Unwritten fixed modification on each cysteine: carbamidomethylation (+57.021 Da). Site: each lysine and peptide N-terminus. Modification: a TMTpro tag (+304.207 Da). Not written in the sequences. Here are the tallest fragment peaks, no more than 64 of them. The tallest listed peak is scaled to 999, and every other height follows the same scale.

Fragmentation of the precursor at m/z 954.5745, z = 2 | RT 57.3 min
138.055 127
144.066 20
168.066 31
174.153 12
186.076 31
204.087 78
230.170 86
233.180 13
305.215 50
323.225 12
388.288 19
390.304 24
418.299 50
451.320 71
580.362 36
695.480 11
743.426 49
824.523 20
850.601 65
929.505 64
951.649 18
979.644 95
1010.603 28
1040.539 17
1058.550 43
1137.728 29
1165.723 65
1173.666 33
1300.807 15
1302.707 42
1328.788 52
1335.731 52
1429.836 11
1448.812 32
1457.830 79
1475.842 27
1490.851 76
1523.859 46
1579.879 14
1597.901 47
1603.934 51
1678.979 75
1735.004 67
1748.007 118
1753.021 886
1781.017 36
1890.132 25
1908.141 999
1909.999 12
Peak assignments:
y1	451.320
y2	580.362
y3	743.426
y4	929.505
y5	1058.550
y6	1490.851
b1	418.299
b2	850.601
b3	979.644
b4	1165.723
b5	1328.788
b6	1457.830
y5-H2O	1040.539
a1	390.304
a3	951.649
a4	1137.728
a6	1429.836
prec	1908.141
whole tag	305.215
Peptide candidates:
1. IKEWYEK (99%)
Modifications: only the fixed ones; Calculated monoisotopic mass: 1907.1338 Da; Mass error: +0.3 ppm; Share of listed intensity explained: 48%; Measured neutral mass: 1907.134 Da; Residues the ladder does not order: none

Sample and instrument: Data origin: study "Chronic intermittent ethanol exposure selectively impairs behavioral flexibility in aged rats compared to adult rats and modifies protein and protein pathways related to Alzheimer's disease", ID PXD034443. The sample material stems from Rattus norvegicus. Experimental condition: material: hippocampus; time: young adult (8 weeks old at start); tmt mix: ethanol gavage and water gavage rats; fraction: 13. Digest: trypsin. What were the spectra measured on? Q Exactive HF.